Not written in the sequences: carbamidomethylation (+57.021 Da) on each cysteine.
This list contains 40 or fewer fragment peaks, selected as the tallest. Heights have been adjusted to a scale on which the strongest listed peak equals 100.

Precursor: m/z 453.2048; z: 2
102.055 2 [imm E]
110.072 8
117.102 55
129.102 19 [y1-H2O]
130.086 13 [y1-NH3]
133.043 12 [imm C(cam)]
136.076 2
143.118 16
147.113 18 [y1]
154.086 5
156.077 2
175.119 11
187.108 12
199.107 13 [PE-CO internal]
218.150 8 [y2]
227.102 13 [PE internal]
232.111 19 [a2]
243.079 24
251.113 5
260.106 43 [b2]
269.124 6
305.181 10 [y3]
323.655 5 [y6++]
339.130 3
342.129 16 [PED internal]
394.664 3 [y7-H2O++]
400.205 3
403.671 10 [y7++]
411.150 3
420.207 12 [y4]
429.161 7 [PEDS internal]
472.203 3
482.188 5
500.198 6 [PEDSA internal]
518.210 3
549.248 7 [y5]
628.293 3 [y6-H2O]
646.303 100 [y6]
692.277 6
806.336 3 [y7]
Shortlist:
1. VCPEDSAK (99%)
Chemical formula: C36H60N10O15S; Calculated monoisotopic mass: 904.3960 Da; Explained intensity: 66%; Bonds covered: 7 of 7; Protein match: Bm4269 (bma-strl-1.1, A0A0H5S7L4); Species: Brugia malayi; Neutral mass: 904.395 Da

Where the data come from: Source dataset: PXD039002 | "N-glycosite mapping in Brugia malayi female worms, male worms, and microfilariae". The sample was taken from Brugia malayi. Proteins were proteolysed with trypsin. Fragmentation by HCD; spectra measured on Q Exactive.